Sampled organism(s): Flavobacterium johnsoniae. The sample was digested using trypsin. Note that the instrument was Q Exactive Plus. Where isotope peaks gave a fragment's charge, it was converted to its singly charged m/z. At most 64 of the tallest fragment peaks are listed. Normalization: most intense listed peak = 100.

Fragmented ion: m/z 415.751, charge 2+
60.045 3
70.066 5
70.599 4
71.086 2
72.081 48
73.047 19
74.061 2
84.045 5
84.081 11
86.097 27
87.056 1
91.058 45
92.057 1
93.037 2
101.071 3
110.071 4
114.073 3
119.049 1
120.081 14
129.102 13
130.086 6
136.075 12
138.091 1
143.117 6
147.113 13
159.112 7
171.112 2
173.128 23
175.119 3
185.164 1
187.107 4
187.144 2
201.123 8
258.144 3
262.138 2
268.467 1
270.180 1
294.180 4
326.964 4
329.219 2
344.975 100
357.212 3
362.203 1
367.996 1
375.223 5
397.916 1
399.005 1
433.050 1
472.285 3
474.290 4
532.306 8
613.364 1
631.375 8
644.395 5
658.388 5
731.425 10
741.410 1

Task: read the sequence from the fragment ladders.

The neutral mass calculated from the precursor m/z 415.751 and charge 2+ is 829.487 Da.

From the C-terminus, the y series, with water plus one proton (19.018) as its origin:
y1 147.113: +128.095 = K
y2 262.138: +115.025 = D
y3 375.223: +113.085 = L/I
y4 474.290: +99.067 = V
y6 644.395: +170.105 = a gap (could be A + V, or G + L/I, in either order)
y7 731.425: +87.030 = S
Intact peptide (MH+) less the final y ion: 99.07 = V

The b-ion series, read from the N-terminus, with a start of 1.007 (one proton):
b2 187.107: +186.100 = a gap (could be S + V, in either order)
b4 357.212: +170.105 = a gap (could be A + V, or G + L/I, in either order)

These steps get as far as VS<gap 170.105>VLDK, leaving the gaps open. Mass does not tell L from I, so L stands for either.

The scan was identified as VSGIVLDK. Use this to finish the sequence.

GI accounts for the 170.105 gap (calc. 170.106).
The peptide's calculated mass is 829.491 Da.

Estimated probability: 99%
Ion assignments:
60.045 → S immonium
72.081 → V immonium
84.081 → K-NH3 immonium
86.097 → L/I immonium
129.102 → y1-H2O
130.086 → y1-NH3
147.113 → y1
159.112 → a2
187.107 → b2
258.144 → internal-SGI
262.138 → y2
270.180 → internal-GIV
329.219 → a4
357.212 → b4
375.223 → y3
474.290 → y4
644.395 → y6
731.425 → y7